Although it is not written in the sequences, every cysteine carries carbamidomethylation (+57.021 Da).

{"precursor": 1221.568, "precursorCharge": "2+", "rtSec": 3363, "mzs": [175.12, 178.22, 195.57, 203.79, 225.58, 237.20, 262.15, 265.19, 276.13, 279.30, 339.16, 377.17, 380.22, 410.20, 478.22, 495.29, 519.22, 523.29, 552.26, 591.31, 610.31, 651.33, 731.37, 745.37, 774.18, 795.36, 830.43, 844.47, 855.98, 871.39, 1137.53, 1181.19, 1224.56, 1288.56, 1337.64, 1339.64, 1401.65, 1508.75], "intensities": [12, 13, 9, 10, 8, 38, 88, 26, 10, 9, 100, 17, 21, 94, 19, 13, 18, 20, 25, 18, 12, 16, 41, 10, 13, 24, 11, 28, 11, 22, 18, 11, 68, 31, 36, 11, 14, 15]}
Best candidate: (-17.03)-QLNALSNM(+15.99)GLISCFVGM(+15.99)LTDSR
Conf.: 99%
Modified residues: cyclisation to pyroglutamate on the N-terminus, oxidation on M8 and oxidation on M17 | Elemental formula: C102H168N28O35S3 | Calculated monoisotopic mass: 2441.1389 Da | Bond coverage: 13 of 21 | Neutral mass: 2441.121 Da
Peak annotations:
175.12 → y1
262.15 → y2
339.16 → b3
377.17 → y3
410.20 → b4
478.22 → y4
495.29 → a5
523.29 → b5
591.31 → y5
610.31 → b6
731.37 → y7-CH4SO
795.36 → y7
830.43 → y8-CH4SO
871.39 → b8
1137.53 → y10-CH4SO
1224.56 → y11-CH4SO
1288.56 → y11
1337.64 → y12-CH4SO
1401.65 → b13

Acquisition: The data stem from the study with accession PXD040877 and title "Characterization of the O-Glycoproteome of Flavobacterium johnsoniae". Source organism: Flavobacterium johnsoniae UW101. Sample details: strain: UW101; material: soluble fraction; extract: SDS-PAGE gel bands, trypsin digest. Digest: trypsin. Acquisition was done on Orbitrap Fusion Lumos.